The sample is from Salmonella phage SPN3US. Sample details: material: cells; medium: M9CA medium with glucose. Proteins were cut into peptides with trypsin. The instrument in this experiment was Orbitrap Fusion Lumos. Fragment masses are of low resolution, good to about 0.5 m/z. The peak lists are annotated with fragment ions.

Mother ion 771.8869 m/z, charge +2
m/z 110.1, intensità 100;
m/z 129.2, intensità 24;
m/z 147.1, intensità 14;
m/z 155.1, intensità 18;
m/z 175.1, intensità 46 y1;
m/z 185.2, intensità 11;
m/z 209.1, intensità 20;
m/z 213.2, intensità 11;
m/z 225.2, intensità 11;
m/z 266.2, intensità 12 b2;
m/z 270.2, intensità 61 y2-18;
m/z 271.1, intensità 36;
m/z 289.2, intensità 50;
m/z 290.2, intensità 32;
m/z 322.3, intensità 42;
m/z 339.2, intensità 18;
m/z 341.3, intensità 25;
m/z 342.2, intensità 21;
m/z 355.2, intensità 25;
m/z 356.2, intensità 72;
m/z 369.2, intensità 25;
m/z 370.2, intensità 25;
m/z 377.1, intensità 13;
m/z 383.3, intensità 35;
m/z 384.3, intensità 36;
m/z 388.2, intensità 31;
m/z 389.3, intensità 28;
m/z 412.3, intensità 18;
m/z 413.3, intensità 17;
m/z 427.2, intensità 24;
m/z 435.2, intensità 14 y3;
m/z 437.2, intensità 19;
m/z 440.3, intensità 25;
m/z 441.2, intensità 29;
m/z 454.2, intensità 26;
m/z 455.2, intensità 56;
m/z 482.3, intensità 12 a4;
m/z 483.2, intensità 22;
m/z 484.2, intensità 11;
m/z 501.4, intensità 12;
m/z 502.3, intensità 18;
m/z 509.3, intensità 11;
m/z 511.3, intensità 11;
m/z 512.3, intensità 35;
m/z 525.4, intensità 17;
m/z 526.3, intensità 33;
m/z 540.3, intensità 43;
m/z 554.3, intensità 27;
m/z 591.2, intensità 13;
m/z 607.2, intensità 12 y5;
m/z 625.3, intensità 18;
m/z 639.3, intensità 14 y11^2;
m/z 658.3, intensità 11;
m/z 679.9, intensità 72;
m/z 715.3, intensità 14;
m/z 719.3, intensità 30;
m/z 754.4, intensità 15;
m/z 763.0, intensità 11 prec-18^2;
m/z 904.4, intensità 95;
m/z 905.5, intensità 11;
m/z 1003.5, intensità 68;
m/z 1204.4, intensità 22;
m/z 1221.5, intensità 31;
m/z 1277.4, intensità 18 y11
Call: HKDEQQAVGDFIR
Confidence in the match: firm, 99%
Alternative assignments: none
Molecular formula: C66H103N21O22 | Share of listed intensity explained: 11% | Cleavages seen: 4 of 12 | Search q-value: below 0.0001 | Measured neutral mass: 1541.759 Da | Residues the ladder does not order: H1-K2, D3-V8, G9-D10, F11-I12